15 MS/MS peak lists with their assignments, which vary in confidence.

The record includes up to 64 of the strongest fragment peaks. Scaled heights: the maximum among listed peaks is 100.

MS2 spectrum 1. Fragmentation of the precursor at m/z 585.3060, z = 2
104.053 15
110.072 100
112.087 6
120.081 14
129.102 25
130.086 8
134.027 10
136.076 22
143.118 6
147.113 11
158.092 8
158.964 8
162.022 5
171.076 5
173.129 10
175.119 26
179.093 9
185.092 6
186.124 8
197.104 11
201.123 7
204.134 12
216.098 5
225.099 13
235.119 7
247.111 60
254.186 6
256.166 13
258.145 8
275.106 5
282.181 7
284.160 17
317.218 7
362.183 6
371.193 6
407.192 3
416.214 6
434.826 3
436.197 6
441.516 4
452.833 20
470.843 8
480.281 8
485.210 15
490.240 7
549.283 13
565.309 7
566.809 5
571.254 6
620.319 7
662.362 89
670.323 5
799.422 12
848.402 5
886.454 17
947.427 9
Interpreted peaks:
| m/z | ion |
|---|---|
| 175.119 | y1 |
| 565.309 | y5 |
| 662.362 | y6 |
| 799.422 | y7 |
| 886.454 | y8 |
| 171.076 | b2 |
| 284.160 | b3 |
| 371.193 | b4 |
| 158.092 | y1-NH3 |
| 362.183 | y3-NH3 |
| 490.240 | b5-H2O |
| 256.166 | a3 |
| 173.129 | int. LS-CO |
| 185.092 | int. PS |
| 197.104 | int. SH-CO |
| 201.123 | int. LS |
| 225.099 | int. SH |
| 235.119 | int. HP |
| 258.145 | int. GLS |
| 110.072 | imm H |
| 112.087 | imm R-NH3 |
| 120.081 | imm F |
Possible peptides:
1) [Acetyl]-AGLSHPSVFGR | 0.85
Elemental formula: C52H80N16O15
Protein: N(G),N(G)-dimethylarginine dimethylaminohydrolase 1 (Ddah1, O08557)
Residues: 2-12

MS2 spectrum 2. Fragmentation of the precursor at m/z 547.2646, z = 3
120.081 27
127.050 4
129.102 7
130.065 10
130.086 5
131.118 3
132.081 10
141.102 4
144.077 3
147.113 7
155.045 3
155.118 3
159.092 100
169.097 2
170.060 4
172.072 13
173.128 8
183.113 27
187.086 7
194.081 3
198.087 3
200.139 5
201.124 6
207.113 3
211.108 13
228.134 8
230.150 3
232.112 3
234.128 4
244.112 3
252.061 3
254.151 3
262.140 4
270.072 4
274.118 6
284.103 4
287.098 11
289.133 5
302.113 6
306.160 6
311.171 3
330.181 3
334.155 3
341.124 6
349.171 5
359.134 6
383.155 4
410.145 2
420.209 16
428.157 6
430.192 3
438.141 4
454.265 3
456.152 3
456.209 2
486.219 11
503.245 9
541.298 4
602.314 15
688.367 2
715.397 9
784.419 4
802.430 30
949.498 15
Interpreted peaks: no assignments
Possible peptides: no peptide assigned

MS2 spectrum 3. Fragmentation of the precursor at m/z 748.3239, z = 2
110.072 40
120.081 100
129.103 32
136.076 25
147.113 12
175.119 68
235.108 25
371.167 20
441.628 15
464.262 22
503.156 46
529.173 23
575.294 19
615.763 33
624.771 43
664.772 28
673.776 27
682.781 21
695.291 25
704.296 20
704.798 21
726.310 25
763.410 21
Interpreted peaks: no assignments
Possible peptides: not identified

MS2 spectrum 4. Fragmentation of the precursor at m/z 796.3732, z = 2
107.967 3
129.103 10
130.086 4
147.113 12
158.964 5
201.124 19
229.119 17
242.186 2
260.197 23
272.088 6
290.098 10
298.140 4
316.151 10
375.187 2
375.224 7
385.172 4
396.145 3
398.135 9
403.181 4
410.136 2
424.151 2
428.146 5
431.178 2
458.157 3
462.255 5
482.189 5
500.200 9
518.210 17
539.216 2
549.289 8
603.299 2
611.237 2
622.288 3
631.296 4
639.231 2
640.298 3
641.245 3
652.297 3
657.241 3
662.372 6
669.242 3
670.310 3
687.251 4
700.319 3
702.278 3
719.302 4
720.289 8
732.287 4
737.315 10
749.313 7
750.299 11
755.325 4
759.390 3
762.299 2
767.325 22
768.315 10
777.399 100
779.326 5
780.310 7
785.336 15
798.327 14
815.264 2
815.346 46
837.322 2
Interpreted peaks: no assignments
Possible peptides: no reliable match

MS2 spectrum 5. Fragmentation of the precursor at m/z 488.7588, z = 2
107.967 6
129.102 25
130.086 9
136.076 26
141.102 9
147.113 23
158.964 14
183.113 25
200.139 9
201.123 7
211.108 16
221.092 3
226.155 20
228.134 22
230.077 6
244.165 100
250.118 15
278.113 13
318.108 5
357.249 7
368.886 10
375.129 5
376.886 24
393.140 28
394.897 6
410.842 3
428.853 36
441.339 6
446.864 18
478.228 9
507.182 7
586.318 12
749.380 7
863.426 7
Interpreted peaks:
| m/z | ion |
|---|---|
| 147.113 | y1 |
| 244.165 | y2 |
| 357.249 | y3 |
| 586.318 | y6 |
| 749.380 | y7 |
| 863.426 | y8 |
| 228.134 | b2 |
| 129.102 | y1-H2O |
| 130.086 | y1-NH3 |
| 226.155 | y2-H2O |
| 211.108 | b2-NH3 |
| 200.139 | a2 |
| 221.092 | int. YG |
| 230.077 | int. GGD |
| 250.118 | int. NY-CO |
| 278.113 | int. NY |
| 393.140 | int. YGGD |
| 136.076 | imm Y |
Possible peptides:
1) INYGGDIPK | 0.95
Elemental formula: C44H69N11O14
Protein: SEC14-like protein 2 (Sec14l2, Q99MS0)
Residues: 258-266

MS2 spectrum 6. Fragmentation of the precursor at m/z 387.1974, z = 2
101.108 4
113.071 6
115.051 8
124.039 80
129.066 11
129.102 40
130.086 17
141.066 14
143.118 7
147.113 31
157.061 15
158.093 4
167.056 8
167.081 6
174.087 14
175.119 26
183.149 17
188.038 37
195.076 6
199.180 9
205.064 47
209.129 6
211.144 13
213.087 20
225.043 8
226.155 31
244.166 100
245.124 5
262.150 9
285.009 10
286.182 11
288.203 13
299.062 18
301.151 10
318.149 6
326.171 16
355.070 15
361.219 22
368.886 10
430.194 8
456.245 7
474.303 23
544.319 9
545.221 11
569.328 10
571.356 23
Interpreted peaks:
| m/z | ion |
|---|---|
| 147.113 | y1 |
| 244.166 | y2 |
| 456.245 | y4 |
| 569.328 | y5 |
| 205.064 | b2 |
| 318.149 | b3 |
| 129.102 | y1-H2O |
| 130.086 | y1-NH3 |
| 226.155 | y2-H2O |
| 141.066 | b2-CH4SO |
| 326.171 | int. LPD |
| 101.108 | imm K |
Possible peptides:
1) GM[Oxidation]LPDPK | 0.65

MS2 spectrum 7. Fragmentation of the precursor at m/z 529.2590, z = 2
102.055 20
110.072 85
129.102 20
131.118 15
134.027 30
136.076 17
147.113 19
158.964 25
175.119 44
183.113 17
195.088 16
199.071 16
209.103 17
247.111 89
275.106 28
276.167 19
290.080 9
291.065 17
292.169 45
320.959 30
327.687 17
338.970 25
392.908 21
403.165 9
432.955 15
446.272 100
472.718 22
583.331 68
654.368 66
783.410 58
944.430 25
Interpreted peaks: no assignments
Possible peptides: unassigned

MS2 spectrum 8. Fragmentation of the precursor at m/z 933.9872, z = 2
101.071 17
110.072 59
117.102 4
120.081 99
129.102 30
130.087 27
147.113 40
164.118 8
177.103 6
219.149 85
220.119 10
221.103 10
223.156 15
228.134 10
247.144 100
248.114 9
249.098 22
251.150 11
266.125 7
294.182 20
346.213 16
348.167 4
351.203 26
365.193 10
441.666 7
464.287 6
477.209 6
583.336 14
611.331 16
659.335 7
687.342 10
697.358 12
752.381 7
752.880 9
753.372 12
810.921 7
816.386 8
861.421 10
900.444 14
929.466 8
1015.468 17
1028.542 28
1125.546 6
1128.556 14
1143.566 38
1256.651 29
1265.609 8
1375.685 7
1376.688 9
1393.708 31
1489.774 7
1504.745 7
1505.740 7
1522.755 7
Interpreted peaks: no assignments
Possible peptides: no peptide assigned

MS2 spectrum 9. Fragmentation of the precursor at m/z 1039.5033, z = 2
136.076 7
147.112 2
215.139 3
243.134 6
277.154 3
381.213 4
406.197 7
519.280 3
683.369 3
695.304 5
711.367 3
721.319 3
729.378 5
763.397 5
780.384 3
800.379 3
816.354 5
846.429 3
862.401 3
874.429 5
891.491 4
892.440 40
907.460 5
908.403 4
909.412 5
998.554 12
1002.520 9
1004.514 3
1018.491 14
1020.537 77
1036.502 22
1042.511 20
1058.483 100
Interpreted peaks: no assignments
Possible peptides: no reliable match

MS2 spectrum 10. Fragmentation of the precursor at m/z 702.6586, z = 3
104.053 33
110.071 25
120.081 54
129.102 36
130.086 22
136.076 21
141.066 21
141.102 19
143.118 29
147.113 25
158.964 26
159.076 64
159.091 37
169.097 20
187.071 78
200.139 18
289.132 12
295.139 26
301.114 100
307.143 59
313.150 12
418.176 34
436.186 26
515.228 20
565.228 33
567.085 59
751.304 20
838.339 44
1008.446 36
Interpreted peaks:
| m/z | ion |
|---|---|
| 147.113 | y1 |
| 307.143 | y2 |
| 436.186 | y3 |
| 565.228 | y4 |
| 751.304 | y5 |
| 838.339 | y6 |
| 1008.446 | y8 |
| 187.071 | b2 |
| 301.114 | b3 |
| 129.102 | y1-H2O |
| 130.086 | y1-NH3 |
| 289.132 | y2-H2O |
| 418.176 | y3-H2O |
| 159.076 | a2 |
| 141.102 | int. PA-CO |
| 169.097 | int. PA |
| 313.150 | int. PAGS |
| 515.228 | int. PAGSMA |
| 104.053 | imm M |
| 159.091 | imm W |
Possible peptides:
1) DANLPAGSMAAVGLSWEEC[Carbamidomethyl]K | 0.90
Elemental formula: C89H140N24O31S2
Protein: Fatty acid synthase (Fasn, P12785)
Residues: 612-631

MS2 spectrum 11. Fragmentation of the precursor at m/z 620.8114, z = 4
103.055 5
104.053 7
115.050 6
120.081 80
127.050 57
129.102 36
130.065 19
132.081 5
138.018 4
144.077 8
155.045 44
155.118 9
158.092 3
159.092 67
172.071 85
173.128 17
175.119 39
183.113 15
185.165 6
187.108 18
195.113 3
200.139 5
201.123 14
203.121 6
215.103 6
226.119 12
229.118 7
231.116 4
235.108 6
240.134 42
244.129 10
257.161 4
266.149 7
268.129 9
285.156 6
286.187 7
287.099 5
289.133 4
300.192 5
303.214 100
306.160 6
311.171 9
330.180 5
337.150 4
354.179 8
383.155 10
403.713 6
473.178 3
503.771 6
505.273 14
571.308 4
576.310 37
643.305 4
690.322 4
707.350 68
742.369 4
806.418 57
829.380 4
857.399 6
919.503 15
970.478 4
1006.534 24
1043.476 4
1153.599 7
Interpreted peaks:
| m/z | ion |
|---|---|
| 175.119 | y1 |
| 303.214 | y2 |
| 505.273 | y4 |
| 576.310 | y5 |
| 707.350 | y6 |
| 354.179 | y6^2 |
| 806.418 | y7 |
| 403.713 | y7^2 |
| 919.503 | y8 |
| 1006.534 | y9 |
| 503.771 | y9^2 |
| 1153.599 | y10 |
| 172.071 | b2 |
| 285.156 | b3 |
| 742.369 | b7 |
| 158.092 | y1-NH3 |
| 286.187 | y2-NH3 |
| 690.322 | y6-NH3 |
| 155.045 | b2-NH3 |
| 268.129 | b3-NH3 |
| 383.155 | b4-NH3 |
| 144.077 | a2 |
| 257.161 | a3 |
| 173.128 | int. SI-CO |
| 183.113 | int. SI-H2O |
| 187.108 | int. DV-CO |
| 201.123 | int. SI |
| 203.121 | int. VM-CO |
| 215.103 | int. DV |
| 229.118 | int. LD |
| 231.116 | int. VM |
| 235.108 | int. FS |
| 244.129 | int. DK |
| 287.099 | int. NGD |
| 300.192 | int. SIV |
| 473.178 | int. NGDW |
| 104.053 | imm M |
| 120.081 | imm F |
| 159.092 | imm W |
Possible peptides:
1) GNLDVDKLNGDWFSIVMASDKR | 0.99
Elemental formula: C108H170N30O35S

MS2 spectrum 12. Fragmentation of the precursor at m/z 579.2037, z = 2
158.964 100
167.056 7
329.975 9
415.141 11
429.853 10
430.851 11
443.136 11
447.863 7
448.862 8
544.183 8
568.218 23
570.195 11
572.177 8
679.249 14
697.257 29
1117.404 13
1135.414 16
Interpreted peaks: no assignments
Possible peptides: no reliable match

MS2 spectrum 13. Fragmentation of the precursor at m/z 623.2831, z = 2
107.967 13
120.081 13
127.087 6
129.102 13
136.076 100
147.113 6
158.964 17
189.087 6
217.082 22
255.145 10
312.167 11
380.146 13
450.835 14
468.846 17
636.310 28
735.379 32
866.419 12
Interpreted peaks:
| m/z | ion |
|---|---|
| 636.310 | y6 |
| 735.379 | y7 |
| 866.419 | y8 |
| 217.082 | b2 |
| 380.146 | b3 |
| 255.145 | y2-NH3 |
| 312.167 | y3-NH3 |
| 189.087 | a2 |
| 136.076 | imm Y |
Possible peptides:
1) TDYMVGSYGPR | 0.90
Elemental formula: C54H80N14O18S
Protein: Rho GDP-dissociation inhibitor 1 (Arhgdia, Q5XI73)
Residues: 142-152

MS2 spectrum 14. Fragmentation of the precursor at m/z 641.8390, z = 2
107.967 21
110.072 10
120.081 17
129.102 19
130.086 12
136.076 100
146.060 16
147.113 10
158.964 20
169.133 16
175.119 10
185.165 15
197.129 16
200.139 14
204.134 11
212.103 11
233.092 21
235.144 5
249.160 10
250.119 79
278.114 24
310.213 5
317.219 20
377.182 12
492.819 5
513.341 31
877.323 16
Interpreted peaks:
| m/z | ion |
|---|---|
| 147.113 | y1 |
| 204.134 | y2 |
| 317.219 | y3 |
| 513.341 | y5 |
| 278.114 | b2 |
| 377.182 | b3 |
| 129.102 | y1-H2O |
| 130.086 | y1-NH3 |
| 250.119 | a2 |
| 169.133 | int. PV-CO |
| 197.129 | int. PV |
| 310.213 | int. PVL |
| 136.076 | imm Y |
Possible peptides:
1) NYVYTEPVLGK | 0.90
Elemental formula: C60H91N13O18
Protein: Arylacetamide deacetylase-like 2 like (Aadacl2l, D3ZXW5)
Residues: 294-304

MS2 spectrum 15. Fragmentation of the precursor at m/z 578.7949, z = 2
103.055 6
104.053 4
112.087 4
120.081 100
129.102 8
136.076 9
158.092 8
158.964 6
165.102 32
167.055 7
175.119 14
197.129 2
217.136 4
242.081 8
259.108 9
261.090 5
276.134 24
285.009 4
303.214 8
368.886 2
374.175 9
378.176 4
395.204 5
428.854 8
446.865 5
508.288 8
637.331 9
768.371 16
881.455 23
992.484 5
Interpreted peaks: no assignments
Possible peptides: unidentified

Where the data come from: Material from Rattus norvegicus was analysed. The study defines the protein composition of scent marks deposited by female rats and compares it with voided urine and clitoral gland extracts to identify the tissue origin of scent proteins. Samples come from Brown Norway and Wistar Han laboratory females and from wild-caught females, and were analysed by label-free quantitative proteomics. Proteins were digested with trypsin.